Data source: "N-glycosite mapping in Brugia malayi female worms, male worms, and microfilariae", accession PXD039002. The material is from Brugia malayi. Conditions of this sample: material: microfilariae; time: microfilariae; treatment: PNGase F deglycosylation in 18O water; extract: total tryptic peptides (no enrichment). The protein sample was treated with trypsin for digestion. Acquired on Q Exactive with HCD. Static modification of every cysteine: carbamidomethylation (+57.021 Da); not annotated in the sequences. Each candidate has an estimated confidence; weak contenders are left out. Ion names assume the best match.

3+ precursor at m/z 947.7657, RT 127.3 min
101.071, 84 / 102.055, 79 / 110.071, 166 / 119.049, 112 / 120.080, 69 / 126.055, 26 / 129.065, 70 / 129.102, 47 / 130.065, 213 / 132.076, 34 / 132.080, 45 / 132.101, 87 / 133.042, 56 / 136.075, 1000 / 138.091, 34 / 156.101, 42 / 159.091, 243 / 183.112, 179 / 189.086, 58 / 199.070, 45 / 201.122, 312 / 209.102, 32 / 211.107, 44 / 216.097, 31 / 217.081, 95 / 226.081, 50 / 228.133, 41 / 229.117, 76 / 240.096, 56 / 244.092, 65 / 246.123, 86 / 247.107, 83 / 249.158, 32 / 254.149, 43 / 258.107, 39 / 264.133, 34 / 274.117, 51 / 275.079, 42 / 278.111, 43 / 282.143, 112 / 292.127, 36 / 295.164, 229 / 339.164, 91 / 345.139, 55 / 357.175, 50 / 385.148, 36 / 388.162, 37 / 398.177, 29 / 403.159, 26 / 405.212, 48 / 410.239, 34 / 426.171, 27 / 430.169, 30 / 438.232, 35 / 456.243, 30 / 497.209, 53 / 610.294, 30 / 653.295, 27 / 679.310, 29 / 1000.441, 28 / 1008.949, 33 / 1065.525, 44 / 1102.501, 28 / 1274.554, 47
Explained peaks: {"132.101": "y1", "295.164": "y2", "229.117": "b2", "357.175": "b4", "456.243": "b5", "1065.525": "b11", "1008.949": "b19 2+", "405.212": "y3-H2O", "211.107": "b2-H2O", "282.143": "b3-H2O", "339.164": "b4-H2O", "438.232": "b5-H2O", "1000.441": "b19-NH3 2+", "102.055": "a1", "201.122": "a2", "129.065": "internal AG", "189.086": "internal SE-CO", "199.070": "internal SE-H2O", "209.102": "internal HA", "216.097": "internal NE-CO", "217.081": "internal SE", "226.081": "internal NE-H2O", "228.133": "internal LN", "240.096": "internal EQ-H2O", "244.092": "internal NE", "246.123": "internal WS-CO", "258.107": "internal EQ", "264.133": "internal QY-CO", "274.117": "internal WS", "275.079": "internal NC", "278.111": "internal YN", "292.127": "internal QY", "345.139": "internal SEQ", "385.148": "internal EWS-H2O", "388.162": "internal NCL", "403.159": "internal EWS", "426.171": "internal SSNH", "430.169": "internal NEW", "101.071": "Q immonium", "110.071": "H immonium", "133.042": "C(cam) immonium", "136.075": "Y immonium", "159.091": "W immonium"}
Candidates:
#1 EVAGVSSNHALSAYNCLNEWSEQYI | 0.90
Modified residues: only the fixed ones
Elemental formula: C123H181N33O43S
Matched intensity: 76%
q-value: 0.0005
Species: Brugia malayi